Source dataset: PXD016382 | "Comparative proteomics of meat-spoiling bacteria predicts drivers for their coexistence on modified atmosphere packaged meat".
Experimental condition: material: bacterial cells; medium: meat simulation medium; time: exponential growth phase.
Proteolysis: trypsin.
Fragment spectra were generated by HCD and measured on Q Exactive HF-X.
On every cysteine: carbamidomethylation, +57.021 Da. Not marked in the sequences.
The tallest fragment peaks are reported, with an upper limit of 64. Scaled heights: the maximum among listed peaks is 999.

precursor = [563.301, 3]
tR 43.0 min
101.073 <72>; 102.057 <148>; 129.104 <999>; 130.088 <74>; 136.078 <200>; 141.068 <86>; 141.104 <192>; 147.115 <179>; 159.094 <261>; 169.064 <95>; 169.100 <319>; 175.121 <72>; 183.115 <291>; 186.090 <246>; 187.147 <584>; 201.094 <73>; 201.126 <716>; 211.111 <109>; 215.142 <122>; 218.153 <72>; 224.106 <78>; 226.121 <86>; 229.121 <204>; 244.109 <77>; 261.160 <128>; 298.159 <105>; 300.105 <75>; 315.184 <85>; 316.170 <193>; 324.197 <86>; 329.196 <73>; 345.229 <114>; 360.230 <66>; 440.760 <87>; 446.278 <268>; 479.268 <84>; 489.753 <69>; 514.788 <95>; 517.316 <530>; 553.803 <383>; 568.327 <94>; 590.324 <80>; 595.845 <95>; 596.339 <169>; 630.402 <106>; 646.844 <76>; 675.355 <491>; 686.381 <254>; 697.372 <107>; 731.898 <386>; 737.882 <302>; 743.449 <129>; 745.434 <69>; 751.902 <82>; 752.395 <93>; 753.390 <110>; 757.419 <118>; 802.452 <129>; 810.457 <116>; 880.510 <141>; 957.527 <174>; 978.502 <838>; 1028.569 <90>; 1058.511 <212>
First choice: ANMYQSIHTTVIGPR
Est. probability: 90%
Chemical formula: C73H118N22O22S; Theoretical neutral mass: 1686.8512 Da; Intensity explained: 15%; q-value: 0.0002; From protein: GTP diphosphokinase (RAK27_05020, A0AAW9JR63); Organism: Carnobacterium maltaromaticum; Residues whose order the peaks leave open: A1-N2, Y4-I7, T9-I12, G13-P14
Peak identities:
101.073 <72> immonium Q; 102.057 <148> n/a; 129.104 <999> n/a; 130.088 <74> n/a; 136.078 <200> immonium Y; 141.068 <86> n/a; 141.104 <192> n/a; 147.115 <179> n/a; 159.094 <261> n/a; 169.064 <95> b2-NH3; 169.100 <319> n/a; 175.121 <72> y1; 183.115 <291> n/a; 186.090 <246> b2; 187.147 <584> n/a; 201.094 <73> n/a; 201.126 <716> n/a; 211.111 <109> n/a; 215.142 <122> n/a; 218.153 <72> n/a; 224.106 <78> n/a; 226.121 <86> n/a; 229.121 <204> n/a; 244.109 <77> n/a; 261.160 <128> n/a; 298.159 <105> n/a; 300.105 <75> b3-NH3; 315.184 <85> n/a; 316.170 <193> n/a; 324.197 <86> n/a; 329.196 <73> y3; 345.229 <114> n/a; 360.230 <66> n/a; 440.760 <87> y8++; 446.278 <268> n/a; 479.268 <84> n/a; 489.753 <69> n/a; 514.788 <95> n/a; 517.316 <530> n/a; 553.803 <383> n/a; 568.327 <94> n/a; 590.324 <80> n/a; 595.845 <95> y11-H2O++; 596.339 <169> y11-NH3++; 630.402 <106> n/a; 646.844 <76> n/a; 675.355 <491> n/a; 686.381 <254> y12++; 697.372 <107> n/a; 731.898 <386> n/a; 737.882 <302> n/a; 743.449 <129> y7; 745.434 <69> n/a; 751.902 <82> y13++; 752.395 <93> n/a; 753.390 <110> n/a; 757.419 <118> n/a; 802.452 <129> n/a; 810.457 <116> n/a; 880.510 <141> y8; 957.527 <174> n/a; 978.502 <838> n/a; 1028.569 <90> n/a; 1058.511 <212> n/a
Probably co-isolated: KVSELEAEGDIATGIR/3 at m/z 563.31, with y3 345.229, y4 446.278, y5 517.316, y6 630.402, y7 745.434, b7 757.419, y8 802.452, b10 1058.511